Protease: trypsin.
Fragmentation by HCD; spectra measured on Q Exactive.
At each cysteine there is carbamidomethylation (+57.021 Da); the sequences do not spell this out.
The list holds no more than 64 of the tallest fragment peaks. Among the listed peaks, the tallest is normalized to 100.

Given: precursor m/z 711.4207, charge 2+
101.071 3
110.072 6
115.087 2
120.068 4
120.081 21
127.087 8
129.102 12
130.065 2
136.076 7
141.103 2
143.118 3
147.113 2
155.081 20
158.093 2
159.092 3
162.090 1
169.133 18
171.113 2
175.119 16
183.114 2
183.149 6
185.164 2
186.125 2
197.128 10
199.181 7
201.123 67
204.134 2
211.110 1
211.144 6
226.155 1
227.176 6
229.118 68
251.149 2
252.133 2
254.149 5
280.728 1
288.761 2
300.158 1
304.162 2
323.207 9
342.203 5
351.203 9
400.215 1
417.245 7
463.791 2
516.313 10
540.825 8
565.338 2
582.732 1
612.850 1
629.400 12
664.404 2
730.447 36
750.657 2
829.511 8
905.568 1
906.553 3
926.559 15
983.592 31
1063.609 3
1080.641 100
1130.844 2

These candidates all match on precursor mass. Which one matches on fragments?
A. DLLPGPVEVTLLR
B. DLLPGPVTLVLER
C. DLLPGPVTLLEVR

B. b and y ions matched: 10 for A, 14 for B and 12 for C.

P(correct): 0.99
Identified fragments: int(PG-CO) 127.087; int(PG) 155.081; y1-NH3 158.093; int(PV-CO) 169.133; y1 175.119; int(LP-CO) 183.149; int(PV) 197.128; int(LL-CO) 199.181; a2 201.123; b2-H2O 211.110; int(LP) 211.144; int(LL) 227.176; b2 229.118; int(PGP) 252.133; int(GPV) 254.149; y2 304.162; b3 342.203; int(PGPV) 351.203; y3-NH3 400.215; y3 417.245; y8++ 463.791; y4 516.313; y10++ 540.825; int(PGPVTL) 565.338; y5 629.400; y6 730.447; y7 829.511; y8 926.559; y9 983.592; y10-NH3 1063.609; y10 1080.641